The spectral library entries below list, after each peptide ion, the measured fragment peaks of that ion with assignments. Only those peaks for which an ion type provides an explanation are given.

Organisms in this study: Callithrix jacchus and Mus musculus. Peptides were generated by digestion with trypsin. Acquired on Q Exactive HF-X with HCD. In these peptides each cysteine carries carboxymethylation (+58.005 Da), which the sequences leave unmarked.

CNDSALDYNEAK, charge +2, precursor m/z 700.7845
> 129.10   100 [y1-H2O]
> 130.09   30 [y1-NH3]
> 134.03   98 [a1]
> 136.08   41 [imm(Y)]
> 147.11   61 [y1]
> 258.05   52 [b2-H2O]
> 373.08   35 [b3-H2O]
> 391.09   33 [b3]
> 624.29   52 [y5]
> 739.32   80 [y6]
> 852.40   65 [y7]
> 923.44   45 [y8]
> 1010.48   63 [y9]
How sure: high

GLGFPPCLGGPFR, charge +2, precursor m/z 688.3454
> 120.08   63 [imm(F)]
> 143.12   26 [a2]
> 171.11   34 [b2]
> 175.12   13 [y1]
> 228.13   51 [b3]
> 452.72   8 [y8++]
> 501.25   65 [y9++]
> 533.28   8 [y5]
> 646.37   5 [y6]
> 807.38   7 [y7]
> 904.43   35 [y8]
> 984.46   6 [y9-NH3]
> 1001.49   100 [y9]
How sure: high

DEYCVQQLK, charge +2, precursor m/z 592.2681
> 84.04   43 [imm(E-H2O)]
> 84.08   35 [imm(K-NH3)]
> 86.10   92 [imm(L/I)]
> 88.04   9 [a1]
> 101.07   55 [imm(Q)]
> 102.06   38 [imm(E)]
> 129.10   47 [y1-H2O]
> 130.09   16 [y1-NH3]
> 136.08   100 [imm(Y)]
> 147.11   35 [y1]
> 217.08   46 [a2]
> 245.08   38 [b2]
> 260.20   6 [y2]
> 499.29   6 [y4-NH3]
> 516.32   7 [y4]
> 615.38   16 [y5]
> 776.40   22 [y6]
> 939.46   13 [y7]
How sure: high